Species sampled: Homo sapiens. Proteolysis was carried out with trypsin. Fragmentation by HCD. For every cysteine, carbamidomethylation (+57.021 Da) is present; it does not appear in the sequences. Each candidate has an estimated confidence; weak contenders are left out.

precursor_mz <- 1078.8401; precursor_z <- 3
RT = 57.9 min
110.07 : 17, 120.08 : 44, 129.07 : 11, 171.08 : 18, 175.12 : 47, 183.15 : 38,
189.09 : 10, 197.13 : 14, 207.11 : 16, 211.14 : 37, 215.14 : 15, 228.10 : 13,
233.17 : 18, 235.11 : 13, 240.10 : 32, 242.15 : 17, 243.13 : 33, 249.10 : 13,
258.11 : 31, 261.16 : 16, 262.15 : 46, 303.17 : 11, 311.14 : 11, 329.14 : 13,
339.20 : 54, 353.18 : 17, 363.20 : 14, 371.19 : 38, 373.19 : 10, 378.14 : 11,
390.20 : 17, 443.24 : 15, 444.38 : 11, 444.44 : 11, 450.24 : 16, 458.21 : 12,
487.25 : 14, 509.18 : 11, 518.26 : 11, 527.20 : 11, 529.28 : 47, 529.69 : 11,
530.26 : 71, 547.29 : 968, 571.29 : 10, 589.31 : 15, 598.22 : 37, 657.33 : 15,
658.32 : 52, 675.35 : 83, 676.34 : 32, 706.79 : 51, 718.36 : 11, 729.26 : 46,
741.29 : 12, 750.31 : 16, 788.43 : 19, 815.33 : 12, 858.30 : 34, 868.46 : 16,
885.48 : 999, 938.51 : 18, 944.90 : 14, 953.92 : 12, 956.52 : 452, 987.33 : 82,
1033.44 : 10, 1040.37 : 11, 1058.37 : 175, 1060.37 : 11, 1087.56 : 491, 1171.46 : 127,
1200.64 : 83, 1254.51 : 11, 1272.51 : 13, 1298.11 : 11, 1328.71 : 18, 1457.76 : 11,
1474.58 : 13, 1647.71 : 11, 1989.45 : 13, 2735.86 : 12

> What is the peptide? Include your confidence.
SDEEHMEEAITSASFLEQIMAPLQPSTSR
Conf.: very high

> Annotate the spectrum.
110.07 (imm(H)), 120.08 (imm(F)), 171.08 (int TS-18), 175.12 (y_1), 183.15 (int PL-28), 189.09 (int TS), 197.13 (int IT-18), 207.11 (int SF-28), 211.14 (int PL), 215.14 (int IT), 233.17 (int FL-28), 235.11 (int SF), 240.10 (int EQ-18), 242.15 (int QI), 243.13 (int LE), 258.11 (int EQ), 261.16 (int FL), 262.15 (y_2), 339.20 (int PLQ), 353.18 (int LEQ-18), 363.20 (y_3), 371.19 (int LEQ), 390.20 (int FLE), 443.24 (y_8^2), 450.24 (y_4), 518.26 (int FLEQ), 527.20 (int EEHM), 529.28 (y_5-18), 529.69 (b_9^2), 530.26 (y_5-17), 547.29 (y_5), 598.22 (b_5), 657.33 (y_6-18), 658.32 (y_6-17), 675.35 (y_6), 706.79 (b_13-18^2), 729.26 (b_6), 750.31 (b_14-18^2), 788.43 (y_7), 858.30 (b_7), 868.46 (y_8-17), 885.48 (y_8), 938.51 (y_9-18), 944.90 (b_17-18^2), 953.92 (b_17^2), 956.52 (y_9), 987.33 (b_8), 1040.37 (b_9-18), 1058.37 (b_9), 1087.56 (y_10), 1171.46 (b_10), 1200.64 (y_11), 1254.51 (b_11-18), 1272.51 (b_11), 1328.71 (y_12), 1457.76 (y_13)

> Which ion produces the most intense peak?
m/z: 885.48 | Ion: y_8 | Description: the last 8 residues (PLQPSTSR), charge 1+